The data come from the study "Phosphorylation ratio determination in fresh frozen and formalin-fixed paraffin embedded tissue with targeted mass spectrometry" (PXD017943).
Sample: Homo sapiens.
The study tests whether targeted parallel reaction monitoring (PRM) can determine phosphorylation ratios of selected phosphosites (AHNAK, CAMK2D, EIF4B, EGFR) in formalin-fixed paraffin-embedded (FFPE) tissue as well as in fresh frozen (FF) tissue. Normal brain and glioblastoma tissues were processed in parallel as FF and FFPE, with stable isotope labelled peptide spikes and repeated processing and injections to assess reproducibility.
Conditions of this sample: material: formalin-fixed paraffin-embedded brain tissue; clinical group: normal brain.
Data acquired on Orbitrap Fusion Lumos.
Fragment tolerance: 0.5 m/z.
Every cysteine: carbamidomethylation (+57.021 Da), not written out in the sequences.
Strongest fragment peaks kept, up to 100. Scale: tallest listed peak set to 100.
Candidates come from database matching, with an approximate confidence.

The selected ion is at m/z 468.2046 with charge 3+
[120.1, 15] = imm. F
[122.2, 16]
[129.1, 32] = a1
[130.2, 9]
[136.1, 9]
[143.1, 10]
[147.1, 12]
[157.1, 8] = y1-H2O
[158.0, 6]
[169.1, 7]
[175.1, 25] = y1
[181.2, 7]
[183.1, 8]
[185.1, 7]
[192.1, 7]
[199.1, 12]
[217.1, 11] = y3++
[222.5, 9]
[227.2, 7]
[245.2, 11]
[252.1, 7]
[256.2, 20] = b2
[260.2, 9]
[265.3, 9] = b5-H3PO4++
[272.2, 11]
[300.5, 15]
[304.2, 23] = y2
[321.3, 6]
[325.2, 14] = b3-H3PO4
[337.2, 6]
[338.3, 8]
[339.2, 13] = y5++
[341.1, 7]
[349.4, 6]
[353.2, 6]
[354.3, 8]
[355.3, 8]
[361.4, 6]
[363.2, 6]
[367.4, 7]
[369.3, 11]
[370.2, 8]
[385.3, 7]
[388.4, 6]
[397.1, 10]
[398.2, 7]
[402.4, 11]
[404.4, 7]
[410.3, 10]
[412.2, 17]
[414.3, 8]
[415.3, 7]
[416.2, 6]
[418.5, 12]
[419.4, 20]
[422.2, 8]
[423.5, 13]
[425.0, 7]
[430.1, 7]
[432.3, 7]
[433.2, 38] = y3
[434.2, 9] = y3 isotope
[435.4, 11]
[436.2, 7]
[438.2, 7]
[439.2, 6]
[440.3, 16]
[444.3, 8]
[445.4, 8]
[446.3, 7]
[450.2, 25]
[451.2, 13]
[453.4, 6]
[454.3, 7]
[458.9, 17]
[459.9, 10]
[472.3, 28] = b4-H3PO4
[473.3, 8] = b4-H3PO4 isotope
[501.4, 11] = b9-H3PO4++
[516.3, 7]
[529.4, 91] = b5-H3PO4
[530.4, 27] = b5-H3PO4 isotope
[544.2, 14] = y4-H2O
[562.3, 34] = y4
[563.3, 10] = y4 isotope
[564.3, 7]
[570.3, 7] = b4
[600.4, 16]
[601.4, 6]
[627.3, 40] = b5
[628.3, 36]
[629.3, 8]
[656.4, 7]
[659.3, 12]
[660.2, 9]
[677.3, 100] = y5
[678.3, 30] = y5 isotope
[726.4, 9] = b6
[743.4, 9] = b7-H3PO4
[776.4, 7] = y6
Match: RVS[Phospho]FGVDEEER - 0.99
Modifications: phosphorylation on S3; Calculated mass: 1401.5926 Da; Precursor error: -0.4 ppm; Protein: MICOS complex subunit MIC25 (CHCHD6, Q9BRQ6); Location: 11-21; Species: Homo sapiens; Observed mass: 1401.592 Da